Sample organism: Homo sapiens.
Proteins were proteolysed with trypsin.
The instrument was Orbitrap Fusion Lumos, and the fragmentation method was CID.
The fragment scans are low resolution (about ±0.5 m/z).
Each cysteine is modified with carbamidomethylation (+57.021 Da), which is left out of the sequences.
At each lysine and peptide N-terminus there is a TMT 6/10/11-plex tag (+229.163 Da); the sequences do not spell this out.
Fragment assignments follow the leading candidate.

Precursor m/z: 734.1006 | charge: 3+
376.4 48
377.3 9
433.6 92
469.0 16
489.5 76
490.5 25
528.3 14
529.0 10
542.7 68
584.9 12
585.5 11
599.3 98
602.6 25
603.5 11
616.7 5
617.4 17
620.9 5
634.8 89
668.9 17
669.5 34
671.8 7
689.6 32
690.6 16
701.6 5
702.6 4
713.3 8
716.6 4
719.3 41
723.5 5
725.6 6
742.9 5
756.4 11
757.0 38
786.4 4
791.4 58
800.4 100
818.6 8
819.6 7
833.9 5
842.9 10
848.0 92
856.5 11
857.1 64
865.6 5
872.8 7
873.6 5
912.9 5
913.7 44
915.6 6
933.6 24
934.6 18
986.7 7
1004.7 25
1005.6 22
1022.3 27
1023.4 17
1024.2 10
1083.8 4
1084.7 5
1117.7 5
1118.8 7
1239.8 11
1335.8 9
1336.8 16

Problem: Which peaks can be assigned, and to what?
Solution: 376.4: y1; 377.3: y1 13C; 433.6: b3^2+; 469.0: b4^2+; 489.5: y2; 490.5: y2 13C; 542.7: b5^2+; 585.5: y3-17; 599.3: b6^2+; 602.6: y3; 603.5: y3 13C; 634.8: b7^2+; 689.6: y4; 690.6: y4 13C; 756.4: b9^2+; 818.6: y5; 856.5: b11^2+; 865.6: b3; 915.6: y6-18; 933.6: y6; 934.6: y6 13C; 986.7: y7-18; 1004.7: y7; 1083.8: b5; 1117.7: y8; 1335.8: y10

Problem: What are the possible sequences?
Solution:
- KYDAFLAS[+27.9949]ESLIK (prob. 0.90)

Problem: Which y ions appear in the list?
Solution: y1, y2, y3, y4, y5, y6, y7, y8 and y10.

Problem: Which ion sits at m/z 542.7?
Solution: For m/z 542.7, the assignment is b5^2+: the first 5 residues (KYDAF), charge 2+.